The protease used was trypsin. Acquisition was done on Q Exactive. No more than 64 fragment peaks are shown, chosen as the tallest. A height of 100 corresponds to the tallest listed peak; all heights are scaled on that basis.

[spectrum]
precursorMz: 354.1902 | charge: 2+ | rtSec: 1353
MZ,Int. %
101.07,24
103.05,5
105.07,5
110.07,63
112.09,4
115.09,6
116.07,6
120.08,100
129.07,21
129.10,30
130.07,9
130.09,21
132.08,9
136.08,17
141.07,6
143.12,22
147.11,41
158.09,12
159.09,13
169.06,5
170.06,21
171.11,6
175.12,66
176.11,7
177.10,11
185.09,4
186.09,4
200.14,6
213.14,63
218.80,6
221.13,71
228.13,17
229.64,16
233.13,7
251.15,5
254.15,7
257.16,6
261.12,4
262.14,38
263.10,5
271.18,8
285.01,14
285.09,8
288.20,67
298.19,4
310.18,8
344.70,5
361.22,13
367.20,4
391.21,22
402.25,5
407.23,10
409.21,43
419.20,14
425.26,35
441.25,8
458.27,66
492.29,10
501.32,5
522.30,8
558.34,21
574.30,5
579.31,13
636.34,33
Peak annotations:
- 147.11: y1
- 262.14: y2
- 409.21: y3
- 579.31: y5
- 636.34: y6
- 129.07: b2
- 186.09: b3
- 129.10: y1-H2O
- 130.09: y1-NH3
- 101.07: a2
- 158.09: a3
- 228.13: internal GGI
- 120.08: immonium F
Ranking:
  AGGIFDK 99%
Modifications: none
Elemental formula: C32H50N8O10
Calculated monoisotopic mass: 706.3650 Da
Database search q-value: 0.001
Neutral mass: 706.366 Da
Order not fixed by the main ion series: none